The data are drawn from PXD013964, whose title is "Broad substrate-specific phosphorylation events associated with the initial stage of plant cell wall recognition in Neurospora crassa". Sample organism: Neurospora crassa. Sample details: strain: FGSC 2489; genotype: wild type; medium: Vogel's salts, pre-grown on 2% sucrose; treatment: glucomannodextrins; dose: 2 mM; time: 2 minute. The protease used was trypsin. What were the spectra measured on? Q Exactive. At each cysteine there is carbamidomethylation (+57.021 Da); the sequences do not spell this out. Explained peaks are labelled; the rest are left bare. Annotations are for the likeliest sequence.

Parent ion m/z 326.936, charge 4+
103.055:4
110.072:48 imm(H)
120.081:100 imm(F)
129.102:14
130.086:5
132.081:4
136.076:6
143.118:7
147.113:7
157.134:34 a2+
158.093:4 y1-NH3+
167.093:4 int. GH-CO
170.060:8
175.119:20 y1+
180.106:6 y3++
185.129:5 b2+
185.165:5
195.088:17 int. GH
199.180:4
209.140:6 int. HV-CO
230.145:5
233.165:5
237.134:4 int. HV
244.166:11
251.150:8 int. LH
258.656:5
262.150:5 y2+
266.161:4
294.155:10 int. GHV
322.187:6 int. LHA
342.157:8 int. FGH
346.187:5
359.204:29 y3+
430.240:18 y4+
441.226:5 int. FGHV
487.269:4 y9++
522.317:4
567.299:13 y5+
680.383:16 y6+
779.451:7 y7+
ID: AIFGHVLHAPSR (99%)
Chemical formula: C60H93N19O14; Share of listed intensity explained: 78%; Backbone bonds with an ion: 9 of 11; Observed mass: 1303.715 Da; Order not shown by the fragments: A1-I2, G4-H5